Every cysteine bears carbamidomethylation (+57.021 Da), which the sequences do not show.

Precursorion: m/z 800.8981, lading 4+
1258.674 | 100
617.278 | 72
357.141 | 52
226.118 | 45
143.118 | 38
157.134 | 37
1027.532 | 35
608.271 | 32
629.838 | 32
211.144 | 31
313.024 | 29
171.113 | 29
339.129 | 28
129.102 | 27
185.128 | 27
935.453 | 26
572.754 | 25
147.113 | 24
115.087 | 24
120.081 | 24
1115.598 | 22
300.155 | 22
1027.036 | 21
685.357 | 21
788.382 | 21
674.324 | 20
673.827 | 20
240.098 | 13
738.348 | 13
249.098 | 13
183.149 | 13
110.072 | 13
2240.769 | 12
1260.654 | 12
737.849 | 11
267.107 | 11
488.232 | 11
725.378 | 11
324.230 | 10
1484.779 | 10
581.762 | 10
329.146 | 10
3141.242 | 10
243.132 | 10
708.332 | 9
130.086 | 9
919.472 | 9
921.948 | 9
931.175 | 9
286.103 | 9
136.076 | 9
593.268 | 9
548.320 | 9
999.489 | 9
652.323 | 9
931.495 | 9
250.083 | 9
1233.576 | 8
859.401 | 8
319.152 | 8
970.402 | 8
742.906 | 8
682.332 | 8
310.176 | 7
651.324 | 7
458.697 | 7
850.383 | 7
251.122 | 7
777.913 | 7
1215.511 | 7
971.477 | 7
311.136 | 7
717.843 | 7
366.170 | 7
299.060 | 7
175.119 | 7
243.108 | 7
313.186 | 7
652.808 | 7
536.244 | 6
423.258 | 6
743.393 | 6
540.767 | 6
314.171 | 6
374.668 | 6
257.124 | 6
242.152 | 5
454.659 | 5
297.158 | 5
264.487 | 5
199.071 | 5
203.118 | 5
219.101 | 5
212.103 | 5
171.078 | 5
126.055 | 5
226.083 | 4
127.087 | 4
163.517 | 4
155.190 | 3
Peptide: EHSSLGHADLDALQQNPQPLIFHMEMLK isolated at M+1
P(correct): 85%
Modified residues: none
Matched intensity: 42%
Bonds covered: 11 of 27
Measured neutral mass: 3199.563 Da (M+1 peak)
Residues whose order the peaks leave open: E1-H2, S3-H7, A8-D11, Q15-Q18, P19-I21, M24-L27
Peak assignments: 147.113 (y1) | 651.324 (y5) | 788.382 (y6) | 935.453 (y7) | 1258.674 (y10) | 629.838 (y10++) | 267.107 (b2) | 374.668 (b7++) | 581.762 (b11++) | 617.278 (b12++) | 673.827 (b13++) | 737.849 (b14++) | 129.102 (y1-H2O) | 130.086 (y1-NH3) | 685.357 (y11-NH3++) | 249.098 (b2-H2O) | 536.244 (b5-H2O) | 593.268 (b6-H2O) | 458.697 (b9-H2O++) | 572.754 (b11-H2O++) | 608.271 (b12-H2O++) | 850.383 (b16-NH3++) | 300.155 (internal-ADL) | 313.186 (internal-ALQ) | 324.230 (internal-PLI) | 110.072 (H immonium) | 120.081 (F immonium) | 652.323 (y5 13C) | 674.324 (b13++ 13C) | 738.348 (b14++ 13C)

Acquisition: Organism: Homo sapiens. Protein cleavage by trypsin. Fragmentation type: HCD.